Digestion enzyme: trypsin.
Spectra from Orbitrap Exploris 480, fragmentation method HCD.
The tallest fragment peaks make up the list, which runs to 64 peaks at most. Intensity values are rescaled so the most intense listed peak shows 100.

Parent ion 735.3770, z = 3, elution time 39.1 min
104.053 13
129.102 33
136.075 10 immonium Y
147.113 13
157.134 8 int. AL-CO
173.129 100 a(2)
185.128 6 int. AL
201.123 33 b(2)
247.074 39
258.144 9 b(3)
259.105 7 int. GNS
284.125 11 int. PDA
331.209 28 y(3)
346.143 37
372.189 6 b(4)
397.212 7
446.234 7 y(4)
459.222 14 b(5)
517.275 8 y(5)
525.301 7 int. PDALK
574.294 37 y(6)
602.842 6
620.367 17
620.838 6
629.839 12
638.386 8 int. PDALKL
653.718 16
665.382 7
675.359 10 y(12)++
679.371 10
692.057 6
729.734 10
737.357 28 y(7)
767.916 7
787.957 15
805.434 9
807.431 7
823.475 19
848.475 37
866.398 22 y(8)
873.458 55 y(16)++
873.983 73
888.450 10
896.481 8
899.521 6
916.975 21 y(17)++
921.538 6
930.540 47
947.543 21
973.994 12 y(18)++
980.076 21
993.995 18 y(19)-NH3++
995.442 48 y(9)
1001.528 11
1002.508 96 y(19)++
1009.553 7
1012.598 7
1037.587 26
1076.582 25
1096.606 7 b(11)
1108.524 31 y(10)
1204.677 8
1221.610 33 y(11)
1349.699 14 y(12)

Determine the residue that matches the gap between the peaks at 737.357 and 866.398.
Delta = 129.041; match: glutamate (E) (residue mass 129.043).

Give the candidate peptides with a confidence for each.
SLGNSPDALKLIEEYGADGVR 99%
Likely interfering peptide: MDVLTAKELKEVIDSSSLVK (3+), giving y(1) (147.11), b(2) (247.07), b(3) (346.14), y(8) (848.48), b(8) (888.45), y(9) (947.54), b(9) (1001.53), y(10) (1076.58), y(11) (1204.68)